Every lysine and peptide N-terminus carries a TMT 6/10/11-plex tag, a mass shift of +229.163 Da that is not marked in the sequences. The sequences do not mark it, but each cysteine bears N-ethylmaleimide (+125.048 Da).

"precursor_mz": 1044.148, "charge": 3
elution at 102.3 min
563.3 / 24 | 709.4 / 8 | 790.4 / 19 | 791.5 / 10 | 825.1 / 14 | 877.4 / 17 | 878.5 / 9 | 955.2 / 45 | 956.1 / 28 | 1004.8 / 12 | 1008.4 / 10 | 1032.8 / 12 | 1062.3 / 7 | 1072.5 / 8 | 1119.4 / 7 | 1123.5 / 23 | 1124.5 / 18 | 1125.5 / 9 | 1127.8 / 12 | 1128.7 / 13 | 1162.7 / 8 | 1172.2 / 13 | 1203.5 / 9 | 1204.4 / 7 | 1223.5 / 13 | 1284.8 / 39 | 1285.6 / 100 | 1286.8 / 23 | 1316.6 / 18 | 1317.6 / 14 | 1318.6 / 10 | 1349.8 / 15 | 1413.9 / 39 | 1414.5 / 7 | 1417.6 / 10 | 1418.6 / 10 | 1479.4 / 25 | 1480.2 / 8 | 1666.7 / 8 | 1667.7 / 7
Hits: {"EAQNTCAMLTTFNEVDMSNIQEMR": 0.90}
Modifications: only the fixed ones
Formula: C126[13C]4H209N34[15N]O46S4
Calculated monoisotopic mass: 3129.4078 Da
Cleavages seen: 10 of 23
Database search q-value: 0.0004
From protein: Dihydrolipoyllysine-residue succinyltransferase component of 2-oxoglutarate dehydrogenase complex, mitochondrial (Dlst, Q9D2G2)
Residues: 241-264
Protein's organism: Mus musculus
Residues whose order the peaks leave open: E1-A7, T11-E14, N19-I20, Q21-R24
Identified fragments: 955.2 [b14++], 1284.8 [b20++], 563.3 [y4], 1123.5 [y9], 790.4 [y6], 1316.6 [b9], 1124.5 [y9 isotope], 877.4 [y7], 1317.6 [b9 isotope], 1004.8 [b15++], 1127.8 [b17++], 1417.6 [b10], 1418.6 [b10 isotope], 791.5 [y6 isotope], 1008.4 [y8], 1203.5 [b8], 878.5 [y7 isotope], 709.4 [b10++], 1072.5 [b7], 1062.3 [b16++], 1204.4 [b8 isotope]

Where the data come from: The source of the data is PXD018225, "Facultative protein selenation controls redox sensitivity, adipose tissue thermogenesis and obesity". The analysed material came from Mus musculus. Digestion protease: trypsin. Spectra were acquired by CID fragmentation; the instrument was LTQ Orbitrap Velos. Fragments were measured at unit resolution, so match them within 0.5 m/z.